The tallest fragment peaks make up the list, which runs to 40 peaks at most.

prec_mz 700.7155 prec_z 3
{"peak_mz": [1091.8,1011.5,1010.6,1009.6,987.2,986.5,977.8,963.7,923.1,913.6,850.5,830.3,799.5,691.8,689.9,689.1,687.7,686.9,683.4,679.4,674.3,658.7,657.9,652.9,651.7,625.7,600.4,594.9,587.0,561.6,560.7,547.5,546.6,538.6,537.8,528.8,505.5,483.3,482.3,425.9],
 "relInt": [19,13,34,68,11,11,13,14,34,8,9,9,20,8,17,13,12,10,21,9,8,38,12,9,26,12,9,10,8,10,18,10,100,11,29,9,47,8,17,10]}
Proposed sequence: KKGQHAAEIQPLAQSH[Carbamidomethyl]ATK (0.65)
Precursor neutral mass: 2099.125 Da
Labelled peaks: {"b8^2": 425.9, "b9^2": 482.3, "y9^2": 505.5, "b10^2": 546.6, "b11^2 or b16^3": 594.9, "y5": 600.4, "b12^2": 651.7, "b13^2": 686.9, "y7": 799.5, "y15^2": 830.3, "b8": 850.5, "b9": 963.7, "b18^2 or y18-H2O^2": 977.8, "y18^2": 986.5, "y9": 1009.6, "y9 13C": 1010.6, "b10": 1091.8}

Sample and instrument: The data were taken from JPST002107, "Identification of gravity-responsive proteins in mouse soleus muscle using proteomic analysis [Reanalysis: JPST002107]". Taxonomy: Mus musculus. Conditions of this sample: strain: C57BL/6J; material: soleus muscle; treatment: hypergravity. Proteolysis was carried out with trypsin. Analysis was carried out on LTQ Orbitrap Elite. The fragment scans are low resolution (about ±0.5 m/z).